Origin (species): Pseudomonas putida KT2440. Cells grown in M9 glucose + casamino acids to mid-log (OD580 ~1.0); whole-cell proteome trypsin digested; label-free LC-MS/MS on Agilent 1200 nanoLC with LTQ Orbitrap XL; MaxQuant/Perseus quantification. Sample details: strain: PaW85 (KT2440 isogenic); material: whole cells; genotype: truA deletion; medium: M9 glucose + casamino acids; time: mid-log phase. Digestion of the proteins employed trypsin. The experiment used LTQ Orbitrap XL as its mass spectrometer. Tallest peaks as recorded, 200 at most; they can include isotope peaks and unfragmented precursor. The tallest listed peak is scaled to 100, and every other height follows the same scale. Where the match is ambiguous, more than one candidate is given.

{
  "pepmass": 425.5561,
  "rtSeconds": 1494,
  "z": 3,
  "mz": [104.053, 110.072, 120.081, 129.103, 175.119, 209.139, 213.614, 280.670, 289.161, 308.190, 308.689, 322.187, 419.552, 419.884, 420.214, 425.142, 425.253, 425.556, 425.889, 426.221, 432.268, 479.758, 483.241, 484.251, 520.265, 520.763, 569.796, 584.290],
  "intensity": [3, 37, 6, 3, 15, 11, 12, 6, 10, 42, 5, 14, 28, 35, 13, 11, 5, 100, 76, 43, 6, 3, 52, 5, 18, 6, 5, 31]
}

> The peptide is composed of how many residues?
10 amino acid residues.

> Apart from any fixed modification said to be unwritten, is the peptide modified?
No, none.

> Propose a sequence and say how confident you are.
FRKQMTGHNR (99%)

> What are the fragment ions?
104.053	M immonium
110.072	H immonium
120.081	F immonium
175.119	y1
213.614	y3 2+
280.670	b4 2+
289.161	y2
419.552	parent-H2O 3+
419.884	parent-NH3 3+
425.556	parent 3+
425.889	parent 3+ isotope
426.221	parent 3+ 2nd isotope
432.268	b3
483.241	y4
584.290	y5

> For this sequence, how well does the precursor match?
Against the calculated m/z of 425.5560, the error is +0.2 ppm.

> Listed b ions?
b3 and b4.

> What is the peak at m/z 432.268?
m/z 432.268 is identified as b3, representing the first 3 residues (FRK), charge 1+.